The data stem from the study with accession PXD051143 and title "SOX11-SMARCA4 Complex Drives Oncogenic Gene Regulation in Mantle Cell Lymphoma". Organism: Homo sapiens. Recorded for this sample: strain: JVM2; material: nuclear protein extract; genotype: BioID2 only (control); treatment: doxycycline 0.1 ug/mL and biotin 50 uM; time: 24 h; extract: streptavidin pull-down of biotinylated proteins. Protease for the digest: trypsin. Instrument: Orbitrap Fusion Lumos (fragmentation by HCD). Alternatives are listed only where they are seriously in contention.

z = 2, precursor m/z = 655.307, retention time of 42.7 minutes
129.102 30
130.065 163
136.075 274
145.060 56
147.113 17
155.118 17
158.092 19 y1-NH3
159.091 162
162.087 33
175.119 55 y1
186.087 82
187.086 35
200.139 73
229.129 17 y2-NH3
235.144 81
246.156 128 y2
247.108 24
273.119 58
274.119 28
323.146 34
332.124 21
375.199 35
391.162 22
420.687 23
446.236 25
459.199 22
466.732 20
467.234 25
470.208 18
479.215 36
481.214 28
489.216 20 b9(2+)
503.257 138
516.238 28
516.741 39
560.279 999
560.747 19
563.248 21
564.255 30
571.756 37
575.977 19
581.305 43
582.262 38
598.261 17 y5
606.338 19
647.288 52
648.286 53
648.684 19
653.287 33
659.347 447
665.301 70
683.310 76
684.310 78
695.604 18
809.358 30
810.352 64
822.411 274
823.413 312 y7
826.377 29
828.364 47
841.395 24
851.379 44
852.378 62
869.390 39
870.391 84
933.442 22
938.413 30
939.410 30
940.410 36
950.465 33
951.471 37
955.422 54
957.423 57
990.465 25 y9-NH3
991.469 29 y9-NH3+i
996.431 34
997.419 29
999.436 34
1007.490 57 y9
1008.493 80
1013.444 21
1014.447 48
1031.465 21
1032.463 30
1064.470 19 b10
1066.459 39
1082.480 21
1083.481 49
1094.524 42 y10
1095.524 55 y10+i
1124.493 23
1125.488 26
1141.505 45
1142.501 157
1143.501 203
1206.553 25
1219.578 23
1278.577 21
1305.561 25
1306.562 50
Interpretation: SQSPSPKNESAR with a sodium ion in place of a proton (+21.982 Da); the site is not settled
Reliability: 40%
Observed mass: 1308.599 Da